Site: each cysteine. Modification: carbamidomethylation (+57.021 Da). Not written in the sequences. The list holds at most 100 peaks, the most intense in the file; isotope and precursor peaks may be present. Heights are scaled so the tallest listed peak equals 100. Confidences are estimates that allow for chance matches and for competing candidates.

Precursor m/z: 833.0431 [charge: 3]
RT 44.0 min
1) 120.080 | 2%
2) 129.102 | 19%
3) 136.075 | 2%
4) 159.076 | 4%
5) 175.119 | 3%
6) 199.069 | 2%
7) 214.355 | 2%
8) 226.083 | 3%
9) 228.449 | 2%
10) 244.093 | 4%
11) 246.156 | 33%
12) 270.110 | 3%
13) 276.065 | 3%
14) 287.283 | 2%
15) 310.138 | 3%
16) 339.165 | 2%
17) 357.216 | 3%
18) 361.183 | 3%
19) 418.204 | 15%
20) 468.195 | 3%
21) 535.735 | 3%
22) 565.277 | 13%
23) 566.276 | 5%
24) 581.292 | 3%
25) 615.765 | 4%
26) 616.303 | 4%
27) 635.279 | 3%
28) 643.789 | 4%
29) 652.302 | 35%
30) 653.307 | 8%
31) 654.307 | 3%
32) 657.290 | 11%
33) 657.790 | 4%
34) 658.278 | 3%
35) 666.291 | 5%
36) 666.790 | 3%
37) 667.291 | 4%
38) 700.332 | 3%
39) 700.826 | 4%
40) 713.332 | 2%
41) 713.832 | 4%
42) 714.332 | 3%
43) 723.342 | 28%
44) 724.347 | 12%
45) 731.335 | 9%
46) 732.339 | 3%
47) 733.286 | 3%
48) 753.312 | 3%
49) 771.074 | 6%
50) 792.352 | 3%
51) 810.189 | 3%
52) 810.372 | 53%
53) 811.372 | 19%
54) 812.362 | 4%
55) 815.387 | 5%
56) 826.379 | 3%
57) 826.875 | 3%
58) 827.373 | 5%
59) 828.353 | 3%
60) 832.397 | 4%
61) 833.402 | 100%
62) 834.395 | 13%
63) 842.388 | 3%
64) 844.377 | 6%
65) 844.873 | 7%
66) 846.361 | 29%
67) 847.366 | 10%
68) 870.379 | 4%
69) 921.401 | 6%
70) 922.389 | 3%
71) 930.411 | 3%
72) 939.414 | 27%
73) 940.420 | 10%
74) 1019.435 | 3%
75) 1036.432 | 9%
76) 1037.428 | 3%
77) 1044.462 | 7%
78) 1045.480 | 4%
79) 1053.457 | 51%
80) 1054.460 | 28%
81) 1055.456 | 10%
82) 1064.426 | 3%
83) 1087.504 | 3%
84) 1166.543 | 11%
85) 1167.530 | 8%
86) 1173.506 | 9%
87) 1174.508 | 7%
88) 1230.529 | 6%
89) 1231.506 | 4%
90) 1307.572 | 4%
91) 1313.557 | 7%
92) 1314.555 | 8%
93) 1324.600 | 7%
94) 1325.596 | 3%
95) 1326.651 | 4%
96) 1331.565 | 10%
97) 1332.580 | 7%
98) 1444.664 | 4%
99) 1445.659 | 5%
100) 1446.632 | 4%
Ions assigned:
- imm(F), 120.080
- internal-GT, 159.076
- y1, 175.119
- internal-NE-H2O, 226.083
- internal-NE, 244.093
- y2, 246.156
- internal-DC, 276.065
- b3, 357.216
- y3, 361.183
- y4, 418.204
- y5, 565.277
- y5 isotope, 566.276
- b11++, 615.765
- b5, 616.303
- y6-NH3, 635.279
- y6, 652.302
- y6 isotope, 653.307
- y6 2nd isotope, 654.307
- b12-H2O++, 657.290
- b12-H2O++ isotope, 657.790
- b12++, 666.291
- b12++ isotope, 666.790
- b12++ 2nd isotope, 667.291
- b6-H2O, 713.332
- b13-H2O++, 713.832
- b13-H2O++ isotope, 714.332
- y7, 723.342
- y7 isotope, 724.347
- b6, 731.335
- b6 isotope, 732.339
- y8-H2O, 792.352
- y8, 810.372
- y8 isotope, 811.372
- y16++, 826.379
- y16++ isotope, 826.875
- precursor-NH3+++, 827.373
- b7-H2O, 828.353
- b15++, 844.377
- b15++ isotope, 844.873
- b7, 846.361
- b7 isotope, 847.366
- y9-H2O, 921.401
- y9-NH3, 922.389
- y9, 939.414
- y9 isotope, 940.420
- y10-NH3, 1036.432
- y10-NH3 isotope, 1037.428
- b9, 1044.462
- y10, 1053.457
- y10 isotope, 1054.460
- y10 2nd isotope, 1055.456
- y11, 1166.543
- b10, 1173.506
- b10 isotope, 1174.508
- b11, 1230.529
- y13-NH3, 1307.572
- b12-H2O, 1313.557
- b12-NH3, 1314.555
- y13, 1324.600
- y13 isotope, 1325.596
- b12, 1331.565
- b13, 1444.664
- b13 isotope, 1445.659
Possible sequences:
1. IKDCVDDPTEGTLNESASFGDAR (confidence 98%)
Modifications: only the fixed ones; Calculated monoisotopic mass: 2496.1075 Da; Error: +0.0 ppm; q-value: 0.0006; From protein: Solute carrier family 43, member 1 (Slc43a1, A0A8I6A4J7); Neutral mass: 2496.107 Da

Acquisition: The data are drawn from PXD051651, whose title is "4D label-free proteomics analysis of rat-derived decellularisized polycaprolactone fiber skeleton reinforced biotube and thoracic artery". The sample originates from Rattus norvegicus. The study profiles the proteins in two decellularized rat-derived scaffolds to judge their capacity to induce vascular regeneration as vascular grafts. It compares a decellularized polycaprolactone fiber skeleton reinforced biotube with decellularized thoracic artery using label-free proteomics. The sample: material: decellularized polycaprolactone fiber reinforced biotube. The proteins underwent trypsin digestion. Instrument: Orbitrap Fusion (fragmentation by HCD).